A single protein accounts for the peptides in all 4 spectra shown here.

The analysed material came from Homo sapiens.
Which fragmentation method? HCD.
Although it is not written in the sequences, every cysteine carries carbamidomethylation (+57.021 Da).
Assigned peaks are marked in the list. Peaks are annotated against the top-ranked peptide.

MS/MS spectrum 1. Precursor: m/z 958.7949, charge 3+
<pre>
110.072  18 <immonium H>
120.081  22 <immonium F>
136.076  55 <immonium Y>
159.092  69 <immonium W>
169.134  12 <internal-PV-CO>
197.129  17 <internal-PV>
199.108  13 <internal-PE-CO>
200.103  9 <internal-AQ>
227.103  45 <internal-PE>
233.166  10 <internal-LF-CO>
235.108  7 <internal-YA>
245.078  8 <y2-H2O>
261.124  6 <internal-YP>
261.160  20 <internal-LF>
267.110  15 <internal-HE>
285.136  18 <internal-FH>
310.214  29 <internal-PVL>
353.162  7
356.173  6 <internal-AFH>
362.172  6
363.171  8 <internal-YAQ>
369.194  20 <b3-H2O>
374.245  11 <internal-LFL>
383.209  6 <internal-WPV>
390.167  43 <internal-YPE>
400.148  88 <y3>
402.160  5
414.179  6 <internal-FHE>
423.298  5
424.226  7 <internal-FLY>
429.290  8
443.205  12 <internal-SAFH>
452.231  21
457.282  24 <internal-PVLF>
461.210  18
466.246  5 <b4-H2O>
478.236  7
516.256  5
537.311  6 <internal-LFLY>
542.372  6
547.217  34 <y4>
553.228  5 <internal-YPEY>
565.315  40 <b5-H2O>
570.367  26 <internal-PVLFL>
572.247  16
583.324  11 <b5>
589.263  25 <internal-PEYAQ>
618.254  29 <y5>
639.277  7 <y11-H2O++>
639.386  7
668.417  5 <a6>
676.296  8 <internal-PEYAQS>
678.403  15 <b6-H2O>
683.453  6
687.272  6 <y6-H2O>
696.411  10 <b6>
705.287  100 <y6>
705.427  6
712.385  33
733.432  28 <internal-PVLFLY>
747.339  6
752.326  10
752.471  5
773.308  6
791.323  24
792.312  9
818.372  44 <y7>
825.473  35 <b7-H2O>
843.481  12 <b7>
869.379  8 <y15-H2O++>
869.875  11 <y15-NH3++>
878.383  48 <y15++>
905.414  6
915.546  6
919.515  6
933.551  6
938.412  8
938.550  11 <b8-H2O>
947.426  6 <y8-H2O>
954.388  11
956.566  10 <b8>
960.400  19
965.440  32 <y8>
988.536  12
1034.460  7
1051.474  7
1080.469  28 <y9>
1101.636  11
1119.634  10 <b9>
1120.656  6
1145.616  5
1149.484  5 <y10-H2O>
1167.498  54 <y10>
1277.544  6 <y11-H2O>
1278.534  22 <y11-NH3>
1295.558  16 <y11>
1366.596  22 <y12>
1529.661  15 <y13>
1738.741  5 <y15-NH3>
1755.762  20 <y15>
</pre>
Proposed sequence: LSWPVLFLYPEYAQSDFISAFHED, 99%

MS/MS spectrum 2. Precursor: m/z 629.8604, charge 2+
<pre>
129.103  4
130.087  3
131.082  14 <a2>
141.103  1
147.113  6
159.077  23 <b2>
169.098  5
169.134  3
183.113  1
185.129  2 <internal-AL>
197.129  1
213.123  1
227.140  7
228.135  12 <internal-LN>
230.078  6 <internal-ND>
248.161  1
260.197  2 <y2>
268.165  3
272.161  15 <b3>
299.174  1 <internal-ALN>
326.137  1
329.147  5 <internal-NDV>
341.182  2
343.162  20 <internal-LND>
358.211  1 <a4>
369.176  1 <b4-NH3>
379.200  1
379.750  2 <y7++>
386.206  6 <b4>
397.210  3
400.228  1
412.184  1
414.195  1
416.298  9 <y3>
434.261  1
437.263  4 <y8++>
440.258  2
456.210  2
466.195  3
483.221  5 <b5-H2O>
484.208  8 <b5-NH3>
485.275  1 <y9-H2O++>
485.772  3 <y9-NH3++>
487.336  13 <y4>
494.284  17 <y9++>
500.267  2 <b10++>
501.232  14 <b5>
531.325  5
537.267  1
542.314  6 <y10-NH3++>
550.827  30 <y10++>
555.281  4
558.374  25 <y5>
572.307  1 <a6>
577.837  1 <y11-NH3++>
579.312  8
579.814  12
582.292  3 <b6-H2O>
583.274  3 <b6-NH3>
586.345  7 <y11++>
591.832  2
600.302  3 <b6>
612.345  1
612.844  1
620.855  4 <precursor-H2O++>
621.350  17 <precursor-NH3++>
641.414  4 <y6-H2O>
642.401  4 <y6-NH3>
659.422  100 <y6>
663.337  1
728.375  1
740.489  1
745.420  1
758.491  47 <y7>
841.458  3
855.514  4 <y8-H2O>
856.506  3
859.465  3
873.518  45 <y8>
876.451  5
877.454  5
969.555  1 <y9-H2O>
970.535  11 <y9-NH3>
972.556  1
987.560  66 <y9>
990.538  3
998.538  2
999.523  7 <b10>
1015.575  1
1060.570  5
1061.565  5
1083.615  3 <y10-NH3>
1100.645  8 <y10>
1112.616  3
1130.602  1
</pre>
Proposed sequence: SALNDVTAARKL, 99%

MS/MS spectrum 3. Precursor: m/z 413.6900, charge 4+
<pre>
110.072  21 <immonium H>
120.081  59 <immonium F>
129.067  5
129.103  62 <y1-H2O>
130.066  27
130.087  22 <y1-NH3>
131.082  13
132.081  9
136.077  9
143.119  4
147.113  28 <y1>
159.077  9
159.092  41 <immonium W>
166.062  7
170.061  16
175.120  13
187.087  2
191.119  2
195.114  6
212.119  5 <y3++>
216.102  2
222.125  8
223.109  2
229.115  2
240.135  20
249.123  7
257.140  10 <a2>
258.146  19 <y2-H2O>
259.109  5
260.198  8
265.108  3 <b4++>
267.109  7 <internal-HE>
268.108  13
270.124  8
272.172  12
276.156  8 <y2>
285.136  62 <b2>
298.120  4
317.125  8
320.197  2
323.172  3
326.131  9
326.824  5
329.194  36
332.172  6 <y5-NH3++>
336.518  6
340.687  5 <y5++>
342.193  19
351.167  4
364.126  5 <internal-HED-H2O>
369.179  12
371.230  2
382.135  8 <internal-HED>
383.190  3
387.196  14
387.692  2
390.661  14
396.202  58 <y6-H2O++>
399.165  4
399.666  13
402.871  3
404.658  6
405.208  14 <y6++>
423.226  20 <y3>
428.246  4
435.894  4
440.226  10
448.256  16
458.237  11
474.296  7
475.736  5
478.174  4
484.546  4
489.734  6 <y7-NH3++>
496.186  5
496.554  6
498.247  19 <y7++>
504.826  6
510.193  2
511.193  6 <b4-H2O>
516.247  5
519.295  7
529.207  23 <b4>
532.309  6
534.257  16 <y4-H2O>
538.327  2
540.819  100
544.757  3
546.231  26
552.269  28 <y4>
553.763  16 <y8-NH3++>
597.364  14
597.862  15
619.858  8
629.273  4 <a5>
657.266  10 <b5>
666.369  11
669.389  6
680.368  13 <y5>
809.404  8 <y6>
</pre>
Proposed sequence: FHEDQWEKEFEK, 99%

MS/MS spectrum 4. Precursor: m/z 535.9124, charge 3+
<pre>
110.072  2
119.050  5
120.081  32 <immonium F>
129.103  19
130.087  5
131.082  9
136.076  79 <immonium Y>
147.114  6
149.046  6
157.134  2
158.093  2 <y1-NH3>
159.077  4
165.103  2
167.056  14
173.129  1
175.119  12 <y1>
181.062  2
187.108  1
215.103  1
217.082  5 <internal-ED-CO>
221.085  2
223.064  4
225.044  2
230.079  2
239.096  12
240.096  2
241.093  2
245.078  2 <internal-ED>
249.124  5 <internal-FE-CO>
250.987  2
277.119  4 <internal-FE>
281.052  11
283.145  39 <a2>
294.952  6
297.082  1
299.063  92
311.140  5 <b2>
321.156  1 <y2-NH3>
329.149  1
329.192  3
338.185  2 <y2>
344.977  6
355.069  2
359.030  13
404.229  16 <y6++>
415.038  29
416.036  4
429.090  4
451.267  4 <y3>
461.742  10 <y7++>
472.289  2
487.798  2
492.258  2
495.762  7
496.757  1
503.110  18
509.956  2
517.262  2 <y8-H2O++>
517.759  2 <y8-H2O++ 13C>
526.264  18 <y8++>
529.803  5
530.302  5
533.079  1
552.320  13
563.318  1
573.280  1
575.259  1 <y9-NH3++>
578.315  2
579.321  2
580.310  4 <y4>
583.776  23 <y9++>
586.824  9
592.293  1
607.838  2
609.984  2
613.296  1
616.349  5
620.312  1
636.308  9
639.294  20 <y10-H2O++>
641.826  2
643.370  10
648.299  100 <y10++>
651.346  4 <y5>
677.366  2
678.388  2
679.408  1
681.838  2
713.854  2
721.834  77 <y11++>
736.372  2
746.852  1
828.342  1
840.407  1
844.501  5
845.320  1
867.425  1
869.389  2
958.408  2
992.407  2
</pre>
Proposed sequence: YFEDEDRAELYR, 99%

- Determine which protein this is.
  Tetratricopeptide repeat protein 4 (TTC4, O95801).

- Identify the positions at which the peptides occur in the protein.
  FHEDQWEKEFEK (30-41), SALNDVTAARKL (135-146), LSWPVLFLYPEYAQSDFISAFHED (274-297), YFEDEDRAELYR (328-339).

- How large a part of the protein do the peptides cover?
  The coverage comes to 60 of 387 residues, or 16%.